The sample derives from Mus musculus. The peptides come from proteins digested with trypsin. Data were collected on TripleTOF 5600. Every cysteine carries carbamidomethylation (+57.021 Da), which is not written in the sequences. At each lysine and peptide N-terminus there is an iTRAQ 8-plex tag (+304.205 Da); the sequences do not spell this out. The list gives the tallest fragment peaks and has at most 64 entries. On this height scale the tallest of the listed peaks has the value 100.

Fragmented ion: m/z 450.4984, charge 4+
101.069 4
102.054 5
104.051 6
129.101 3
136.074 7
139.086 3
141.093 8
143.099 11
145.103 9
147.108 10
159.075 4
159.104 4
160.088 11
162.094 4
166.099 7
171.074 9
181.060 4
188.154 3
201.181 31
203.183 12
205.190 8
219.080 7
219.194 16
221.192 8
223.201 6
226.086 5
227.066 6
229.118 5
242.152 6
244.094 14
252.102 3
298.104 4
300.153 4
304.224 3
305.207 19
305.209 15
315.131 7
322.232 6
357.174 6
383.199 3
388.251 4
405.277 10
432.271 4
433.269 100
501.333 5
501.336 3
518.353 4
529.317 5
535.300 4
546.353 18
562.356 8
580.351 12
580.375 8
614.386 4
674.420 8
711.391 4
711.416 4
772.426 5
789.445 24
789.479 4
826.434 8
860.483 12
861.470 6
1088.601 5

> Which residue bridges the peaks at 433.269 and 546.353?
Between the peaks lies a gap of 113.084, matching leucine or isoleucine (L/I), for which the residue mass is 113.084.

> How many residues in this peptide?
10 amino acid residues.

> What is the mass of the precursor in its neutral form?
Neutral mass: 1797.964 Da; formula: (m/z − 1.00728) × 4.

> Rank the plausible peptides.
QIQDAIDMEK (99%)

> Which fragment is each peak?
{"433.27": "b1", "789.45": "b4", "546.35": "b2", "860.48": "b5", "580.35": "y2", "405.28": "a1", "674.42": "b3", "826.43": "y4", "562.36": "y2-H2O", "315.13": "int(QDA)", "104.05": "immonium M", "1088.60": "b7", "772.43": "b4-NH3", "102.05": "immonium E", "518.35": "a2", "711.39": "y3"}

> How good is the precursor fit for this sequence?
The calculated m/z equals 450.5012; accordingly, the error equals -6.2 ppm.

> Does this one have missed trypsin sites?
No, none.

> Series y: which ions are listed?
y2, y3 and y4.